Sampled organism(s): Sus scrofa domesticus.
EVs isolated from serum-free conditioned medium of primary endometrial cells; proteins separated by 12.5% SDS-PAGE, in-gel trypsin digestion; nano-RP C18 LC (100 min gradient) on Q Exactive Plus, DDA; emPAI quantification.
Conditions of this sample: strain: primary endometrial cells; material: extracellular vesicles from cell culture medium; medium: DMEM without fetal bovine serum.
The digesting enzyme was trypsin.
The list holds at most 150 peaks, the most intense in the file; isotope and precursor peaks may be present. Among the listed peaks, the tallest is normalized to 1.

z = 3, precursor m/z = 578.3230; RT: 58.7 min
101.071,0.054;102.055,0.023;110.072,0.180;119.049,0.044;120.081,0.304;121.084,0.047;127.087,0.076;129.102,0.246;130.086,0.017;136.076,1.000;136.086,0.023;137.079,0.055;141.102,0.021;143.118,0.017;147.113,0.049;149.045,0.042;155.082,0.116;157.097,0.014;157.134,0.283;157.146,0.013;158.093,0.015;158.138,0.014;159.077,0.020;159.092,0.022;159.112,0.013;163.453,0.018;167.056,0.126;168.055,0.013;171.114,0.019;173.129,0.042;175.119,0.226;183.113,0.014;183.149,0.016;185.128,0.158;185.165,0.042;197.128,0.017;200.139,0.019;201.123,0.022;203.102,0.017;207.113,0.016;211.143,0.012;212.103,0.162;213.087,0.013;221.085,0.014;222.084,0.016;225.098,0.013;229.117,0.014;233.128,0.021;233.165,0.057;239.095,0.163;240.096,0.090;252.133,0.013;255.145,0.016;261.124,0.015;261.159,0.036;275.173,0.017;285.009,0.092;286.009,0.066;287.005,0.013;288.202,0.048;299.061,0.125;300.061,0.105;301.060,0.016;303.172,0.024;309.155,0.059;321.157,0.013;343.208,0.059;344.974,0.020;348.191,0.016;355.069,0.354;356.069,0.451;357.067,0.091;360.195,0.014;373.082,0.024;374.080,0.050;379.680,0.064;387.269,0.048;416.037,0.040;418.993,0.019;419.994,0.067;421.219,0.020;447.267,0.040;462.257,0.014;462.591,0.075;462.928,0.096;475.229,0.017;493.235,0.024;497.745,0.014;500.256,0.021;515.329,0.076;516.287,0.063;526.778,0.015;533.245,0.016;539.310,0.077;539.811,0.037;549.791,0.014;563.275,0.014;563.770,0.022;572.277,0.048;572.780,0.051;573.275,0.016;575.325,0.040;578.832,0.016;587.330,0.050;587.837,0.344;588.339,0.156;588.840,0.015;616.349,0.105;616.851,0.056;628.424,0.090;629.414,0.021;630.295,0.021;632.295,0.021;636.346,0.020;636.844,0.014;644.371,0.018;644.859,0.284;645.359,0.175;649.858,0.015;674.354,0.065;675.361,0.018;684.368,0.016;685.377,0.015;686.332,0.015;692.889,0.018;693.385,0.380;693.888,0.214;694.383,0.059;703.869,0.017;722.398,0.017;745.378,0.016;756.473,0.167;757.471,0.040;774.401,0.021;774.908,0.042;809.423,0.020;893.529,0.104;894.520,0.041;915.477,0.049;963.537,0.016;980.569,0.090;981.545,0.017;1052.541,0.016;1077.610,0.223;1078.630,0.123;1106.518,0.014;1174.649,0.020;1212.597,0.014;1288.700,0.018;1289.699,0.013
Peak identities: 101.071 [Q immonium], 110.072 [H immonium], 127.087 [internal PG-CO], 136.076 [Y immonium], 137.079 [Y immonium M+1], 155.082 [internal PG], 157.134 [a2], 158.093 [y1-NH3], 158.138 [a2 M+1], 175.119 [y1], 185.128 [b2], 212.103 [internal PGG], 225.098 [internal SH], 233.128 [internal YP-CO], 252.133 [internal GPP], 261.124 [internal YP], 288.202 [y2], 309.155 [internal PGGP], 348.191 [b3], 387.269 [y3], 447.267 [y7^2], 462.591 [y13^3], 462.928 [y13^3 M+1], 515.329 [y4], 539.310 [y9^2], 539.811 [y9^2 M+1], 587.837 [y10^2], 588.339 [y10^2 M+1], 588.840 [y10^2 M+2], 616.349 [y11^2], 616.851 [y11^2 M+1], 636.346 [y12-NH3^2], 636.844 [y12-NH3^2 M+1], 644.859 [y12^2], 645.359 [y12^2 M+1], 693.385 [y13^2], 693.888 [y13^2 M+1], 694.383 [y13^2 M+2], 756.473 [y6], 757.471 [y6 M+1], 774.908 [y14^2], 893.529 [y7], 963.537 [y8-NH3], 980.569 [y8], 1077.610 [y9], 1288.700 [y12], 1289.699 [y12 M+1]
Peptide call: ALYPGGPPSHQLQVLR
Confidence in the match: 99%
PTMs: none
Monoisotopic mass: 1731.9420 Da
Share of listed intensity explained: 54%
Cleavages seen: 13 of 15
Measured neutral mass: 1731.947 Da
Order not shown by the fragments: A1-L2, Q11-L12